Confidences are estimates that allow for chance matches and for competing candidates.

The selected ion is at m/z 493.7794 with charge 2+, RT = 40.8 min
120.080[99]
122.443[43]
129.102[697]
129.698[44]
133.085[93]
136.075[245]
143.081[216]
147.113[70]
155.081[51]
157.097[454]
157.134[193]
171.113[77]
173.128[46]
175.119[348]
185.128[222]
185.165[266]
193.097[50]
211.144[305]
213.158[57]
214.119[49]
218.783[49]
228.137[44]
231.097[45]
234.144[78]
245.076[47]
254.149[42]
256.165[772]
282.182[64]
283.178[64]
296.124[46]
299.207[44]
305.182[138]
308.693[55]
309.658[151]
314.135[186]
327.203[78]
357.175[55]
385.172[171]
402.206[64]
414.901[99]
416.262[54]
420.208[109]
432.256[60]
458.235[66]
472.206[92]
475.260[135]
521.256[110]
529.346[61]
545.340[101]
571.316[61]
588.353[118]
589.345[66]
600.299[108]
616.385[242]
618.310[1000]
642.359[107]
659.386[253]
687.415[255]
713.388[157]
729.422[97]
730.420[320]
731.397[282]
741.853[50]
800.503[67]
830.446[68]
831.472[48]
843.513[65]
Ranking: {"GVVLPTDASK": "99%"}
Modified residues: none | Chemical formula: C43H75N11O15 | Mass error: -0.2 ppm | Cleavages seen: 8 of 9 | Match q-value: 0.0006 | Source protein: Uncharacterized protein (PTSG_02304, F2U1T7) | Residues: 310-319 | Species: Salpingoeca rosetta | Measured neutral mass: 985.544 Da | Residues the ladder does not order: G1-V2
Annotation:
| m/z | ion |
|---|---|
| 618.31 | y6 |
| 256.17 | b3 |
| 129.10 | a2 |
| 157.10 | b2 |
| 211.14 | int. LP |
| 731.40 | y7 |
| 185.17 | int. VL-28 |
| 314.14 | int. PTD |
| 385.17 | int. PTDA |
| 713.39 | y7-18 |
| 309.66 | y6^2+ |
| 305.18 | y3 |
| 521.26 | y5 |
| 420.21 | y4 |
| 600.30 | y6-18 |
| 472.21 | int. PTDAS |
| 234.14 | y2 |
| 147.11 | y1 |
| 213.16 | int. VL |
| 296.12 | int. PTD-18 |

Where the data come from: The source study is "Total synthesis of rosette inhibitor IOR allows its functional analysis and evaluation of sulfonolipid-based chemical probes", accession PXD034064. The study examines the function and protein binding partners of the bacterial sulfonolipid IOR-1A, an inhibitor of rosette formation in the choanoflagellate Salpingoeca rosetta. Synthetic photoaffinity IOR probes were applied to live cells or lysates of S. rosetta and of the bacteria Algoriphagus machipongonensis and Echinicola pacifica. After UV crosslinking, probe-bound proteins were enriched and identified by chemical proteomics. Enzyme: trypsin.